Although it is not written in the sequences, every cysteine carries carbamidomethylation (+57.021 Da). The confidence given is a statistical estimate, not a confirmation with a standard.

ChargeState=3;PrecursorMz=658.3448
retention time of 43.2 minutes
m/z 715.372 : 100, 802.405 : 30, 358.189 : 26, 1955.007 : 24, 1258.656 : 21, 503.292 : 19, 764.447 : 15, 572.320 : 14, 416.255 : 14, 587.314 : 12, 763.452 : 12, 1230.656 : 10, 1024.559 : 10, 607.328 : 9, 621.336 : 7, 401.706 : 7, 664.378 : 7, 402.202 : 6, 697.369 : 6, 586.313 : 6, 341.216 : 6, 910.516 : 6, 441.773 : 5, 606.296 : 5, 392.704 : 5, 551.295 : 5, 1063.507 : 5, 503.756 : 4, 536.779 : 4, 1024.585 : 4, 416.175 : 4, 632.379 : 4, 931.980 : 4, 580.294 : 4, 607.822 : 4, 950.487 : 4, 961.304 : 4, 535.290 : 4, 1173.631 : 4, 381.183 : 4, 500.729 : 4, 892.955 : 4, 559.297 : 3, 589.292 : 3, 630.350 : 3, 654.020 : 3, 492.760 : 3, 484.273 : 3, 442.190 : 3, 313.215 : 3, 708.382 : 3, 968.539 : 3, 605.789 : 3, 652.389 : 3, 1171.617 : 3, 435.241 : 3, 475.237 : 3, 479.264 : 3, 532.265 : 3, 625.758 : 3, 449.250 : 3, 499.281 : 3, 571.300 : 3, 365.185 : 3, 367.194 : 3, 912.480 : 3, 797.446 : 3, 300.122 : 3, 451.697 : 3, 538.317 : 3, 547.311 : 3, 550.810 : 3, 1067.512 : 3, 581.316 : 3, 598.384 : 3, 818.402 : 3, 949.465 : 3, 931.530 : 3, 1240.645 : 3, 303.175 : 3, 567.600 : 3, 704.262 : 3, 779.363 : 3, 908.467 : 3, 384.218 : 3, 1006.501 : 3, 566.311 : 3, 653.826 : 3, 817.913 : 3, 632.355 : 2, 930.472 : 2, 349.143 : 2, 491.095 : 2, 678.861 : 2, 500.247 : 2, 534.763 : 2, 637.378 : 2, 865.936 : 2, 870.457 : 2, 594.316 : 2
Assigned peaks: 303.175: y3, 341.216: b4, 358.189: y7^2, 392.704: y8-18^2, 401.706: y8^2, 416.255: y4, 475.237: y9^2, 484.273: b10^2, 503.292: y5, 503.756: y10^2, 532.265: y11^2, 586.313: b12^2, 605.789: y12^2, 664.378: b7, 697.369: y7-18, 715.372: y7, 763.452: b8, 802.405: y8, 892.955: y18-18^2, 910.516: b9, 930.472: y19^2, 949.465: y9, 1006.501: y10, 1024.559: b11, 1063.507: y11, 1171.617: b12, 1230.656: a13, 1240.645: b13-18, 1258.656: b13
Ranking:
#1 IGAVHSVVFGGFSPDSIAGR (0.99)
Mods: none
Formula: C89H137N25O26
Calculated mass: 1972.0167 Da
Error: -2.1 ppm
Explained intensity: 53%
Backbone bonds with an ion: 12 of 19
Organism: Caulobacter vibrioides
Order not shown by the fragments: G2-V4, H5-V7, P14-D15, A18-R20

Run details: This one is from Caulobacter vibrioides NA1000. Protein cleavage by trypsin. MS/MS acquired on timsTOF Pro.